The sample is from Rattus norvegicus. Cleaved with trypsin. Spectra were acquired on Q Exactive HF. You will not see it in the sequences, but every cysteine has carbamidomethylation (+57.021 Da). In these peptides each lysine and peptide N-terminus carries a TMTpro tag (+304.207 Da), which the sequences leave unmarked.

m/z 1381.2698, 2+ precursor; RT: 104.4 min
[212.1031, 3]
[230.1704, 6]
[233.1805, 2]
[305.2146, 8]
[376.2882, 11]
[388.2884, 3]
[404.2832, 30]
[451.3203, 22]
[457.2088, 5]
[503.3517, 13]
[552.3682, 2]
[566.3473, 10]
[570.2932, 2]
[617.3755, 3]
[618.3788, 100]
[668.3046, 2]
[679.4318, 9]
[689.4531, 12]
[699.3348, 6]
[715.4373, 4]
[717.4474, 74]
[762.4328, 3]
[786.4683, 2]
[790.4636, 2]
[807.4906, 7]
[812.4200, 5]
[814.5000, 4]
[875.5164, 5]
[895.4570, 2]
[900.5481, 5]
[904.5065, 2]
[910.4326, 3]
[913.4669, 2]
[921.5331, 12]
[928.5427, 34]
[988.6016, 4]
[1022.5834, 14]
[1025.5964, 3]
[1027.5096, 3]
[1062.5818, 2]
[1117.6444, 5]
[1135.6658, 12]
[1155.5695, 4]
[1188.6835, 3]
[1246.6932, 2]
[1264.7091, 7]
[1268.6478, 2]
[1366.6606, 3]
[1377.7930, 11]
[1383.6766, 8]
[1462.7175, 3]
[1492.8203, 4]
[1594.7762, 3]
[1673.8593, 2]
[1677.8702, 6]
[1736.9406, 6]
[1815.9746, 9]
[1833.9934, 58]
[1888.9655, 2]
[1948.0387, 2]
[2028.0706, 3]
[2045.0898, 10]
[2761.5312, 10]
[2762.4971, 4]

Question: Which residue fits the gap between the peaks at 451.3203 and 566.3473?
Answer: A gap of 115.0270 fits aspartate (D), residue mass 115.0269.

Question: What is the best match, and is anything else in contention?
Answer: VVDVPNPPFDLELTNQLDK (99%)

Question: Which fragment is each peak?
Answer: b3+ 618.3788; b4+ 717.4474; y13+ 1833.9934; b6+ 928.5427; b1+ 404.2832; y1+ 451.3203; y6+ 1022.5834; b2+ 503.3517; a4+ 689.4531; y5+ 921.5331; y7+ 1135.6658; a1+ 376.2882; y9+ 1377.7930; y2+ 566.3473; parent+ 2761.5312; y15+ 2045.0898; y13-H2O+ 1815.9746; y3+ 679.4318; cleaved tag 305.2146; y4+ 807.4906; y8+ 1264.7091; internal PPFDLE 699.3348; y12+ 1736.9406; internal PPFD 457.2088; a6+ 900.5481; b5+ 814.5000; y10+ 1492.8203; y15-NH3+ 2028.0706; b7+ 1025.5964; internal PN 212.1031; internal PPFDL 570.2932; internal PNPPFD 668.3046; y14+ 1948.0387; y4-NH3+ 790.4636; y8-H2O+ 1246.6932; y5-NH3+ 904.5065
Another precursor seems to contribute: VTEQLIEAINNGDFEAYTK (2+, m/z 1382.24): y2+ 552.3682; b4+ 762.4328; y4+ 786.4683; b5+ 875.5164; b6+ 988.6016; y6+ 1062.5818; b7+ 1117.6444; b8+ 1188.6835; y10+ 1462.7175; y14+ 1888.9655